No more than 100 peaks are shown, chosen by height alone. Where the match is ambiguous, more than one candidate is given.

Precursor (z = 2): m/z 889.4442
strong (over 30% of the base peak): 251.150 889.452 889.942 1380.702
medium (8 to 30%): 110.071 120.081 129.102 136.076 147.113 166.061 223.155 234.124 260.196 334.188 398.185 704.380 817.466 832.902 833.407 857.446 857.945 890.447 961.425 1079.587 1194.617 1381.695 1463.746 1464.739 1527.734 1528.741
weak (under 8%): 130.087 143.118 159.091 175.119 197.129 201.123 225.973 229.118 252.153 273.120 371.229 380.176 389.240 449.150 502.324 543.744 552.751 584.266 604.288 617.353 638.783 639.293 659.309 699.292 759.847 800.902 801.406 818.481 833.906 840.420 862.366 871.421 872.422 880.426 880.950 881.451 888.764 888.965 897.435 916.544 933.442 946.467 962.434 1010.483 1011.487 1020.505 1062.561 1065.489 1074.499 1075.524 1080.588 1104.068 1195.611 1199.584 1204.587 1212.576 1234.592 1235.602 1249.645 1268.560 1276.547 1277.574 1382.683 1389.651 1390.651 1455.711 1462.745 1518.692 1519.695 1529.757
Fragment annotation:
147.113  y1 +K
260.196  y2 +I
389.240  y3 +E
502.324  y4 +I
617.353  y5 +D
704.380  y6 +S
817.466  y7 +L
916.544  y8 +V
1079.587  y9 +Y
1194.617  y10 +D
1380.702  y11 +W
1527.734  y12 +M(+15.99)
832.902  y13++ +H
251.150  b2 +LH
398.185  b3 +M(+15.99)
584.266  b4 +W
699.292  b5 +D
862.366  b6 +Y
961.425  b7 +V
1074.499  b8 +L
638.783  b10++ +SD
1389.651  b11 +I
1518.692  b12 +E
759.847  b12++
129.102  y1-H2O
130.087  y1-NH3
371.229  y3-H2O
1062.561  y9-NH3
1463.746  y12-CH4SO
800.902  y13-CH4SO++
334.188  b3-CH4SO
380.176  b3-H2O
223.155  a2
857.446  p-CH4SO++
201.123  internal-LS
229.118  internal-DI
449.150  internal-M(+15.99)WD
110.071  Imm-H
136.076  Imm-Y
159.091  Imm-W
252.153  b2 iso1
801.406  y13-CH4SO++ iso1
833.407  y13++ iso1
833.906  y13++ iso2
857.945  p-CH4SO++ iso1
962.434  b7 iso1
1080.588  y9 iso1
1195.611  y10 iso1
1381.695  y11 iso1
1390.651  b11 iso1
1464.739  y12-CH4SO iso1
1519.695  b12 iso1
1528.741  y12 iso1
1529.757  y12 iso2
Best hit: LHM(+15.99)WDYVLSDIEIK
Posterior probability: 0.99
PTMs: oxidation on M3
Calculated mass: 1776.8757 Da
Mass error: -1.0 ppm
Share of listed intensity explained: 63%
Bonds covered: 13 of 13
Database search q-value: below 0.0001
Precursor neutral mass: 1776.874 Da

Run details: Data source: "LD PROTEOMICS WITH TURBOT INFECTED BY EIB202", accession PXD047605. Sample from Scophthalmus maximus. Sample details: material: liver lipid droplets; time: 48 hours post-injection; treatment: PBS injection (control). Digestion was done with trypsin. Fragmentation: HCD; instrument: Q Exactive HF.